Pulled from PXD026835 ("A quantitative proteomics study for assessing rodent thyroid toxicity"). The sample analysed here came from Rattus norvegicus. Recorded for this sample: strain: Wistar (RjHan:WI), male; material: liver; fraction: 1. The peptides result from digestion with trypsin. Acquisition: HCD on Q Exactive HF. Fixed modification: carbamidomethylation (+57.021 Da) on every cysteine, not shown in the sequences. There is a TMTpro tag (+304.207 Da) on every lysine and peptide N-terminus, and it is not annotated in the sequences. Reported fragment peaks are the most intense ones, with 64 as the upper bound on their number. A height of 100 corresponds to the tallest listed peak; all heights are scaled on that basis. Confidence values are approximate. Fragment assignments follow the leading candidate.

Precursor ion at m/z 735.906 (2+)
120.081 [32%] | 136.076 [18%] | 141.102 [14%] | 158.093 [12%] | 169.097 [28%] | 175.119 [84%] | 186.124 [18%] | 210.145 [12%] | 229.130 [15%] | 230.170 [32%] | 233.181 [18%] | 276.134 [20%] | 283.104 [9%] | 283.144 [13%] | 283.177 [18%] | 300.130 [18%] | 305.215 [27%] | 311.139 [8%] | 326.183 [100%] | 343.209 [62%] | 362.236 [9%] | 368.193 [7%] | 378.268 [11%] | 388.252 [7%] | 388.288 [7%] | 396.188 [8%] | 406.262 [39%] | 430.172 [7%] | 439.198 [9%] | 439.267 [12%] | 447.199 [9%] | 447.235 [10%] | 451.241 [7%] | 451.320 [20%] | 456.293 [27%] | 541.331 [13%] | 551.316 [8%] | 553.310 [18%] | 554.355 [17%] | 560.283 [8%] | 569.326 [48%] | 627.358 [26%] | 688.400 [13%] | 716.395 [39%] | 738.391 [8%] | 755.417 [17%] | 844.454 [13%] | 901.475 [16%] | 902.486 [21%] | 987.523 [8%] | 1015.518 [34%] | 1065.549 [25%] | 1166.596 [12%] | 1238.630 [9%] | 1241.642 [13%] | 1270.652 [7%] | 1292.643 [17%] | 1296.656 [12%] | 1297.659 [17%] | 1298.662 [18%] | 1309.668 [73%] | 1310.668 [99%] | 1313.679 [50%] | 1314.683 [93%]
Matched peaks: y1+ +R (175.119) | y3+ +PA (343.209) | y4+ +L (456.293) | y6+ +GN (627.358) | y7+ +Q (755.417) | y8+ +F (902.486) | y9+ +Y (1065.549) | b1+ +T (406.262) | b2+ +Y (569.326) | b3+ +F (716.395) | b4+ +Q (844.454) | b5+ +G (901.475) | b6+ +N (1015.518) | y1-NH3+ (158.093) | y2-NH3+ (229.130) | y3-NH3+ (326.183) | y4-NH3+ (439.267) | y5-NH3+ (553.310) | y7-NH3+ (738.391) | b2-H2O+ (551.316) | a1+ (378.268) | a2+ (541.331) | a3+ (688.400) | a6+ (987.523) | int PA-CO (141.102) | int PA (169.097) | int FQ (276.134) | int YF-CO (283.144) | int QGN (300.130) | int YF (311.139) | int YFQ (439.198) | int FQGN (447.199) | F immonium (120.081) | Y immonium (136.076) | intact tag (305.215)
Top hit: TYFQGNLPAR (secure, 99%)
PTMs: only the fixed ones; Intensity explained: 58%; Cleavages seen: 8 of 9; Protein match: 2-iminobutanoate/2-iminopropanoate deaminase (Rida, P52759); Location: 98-107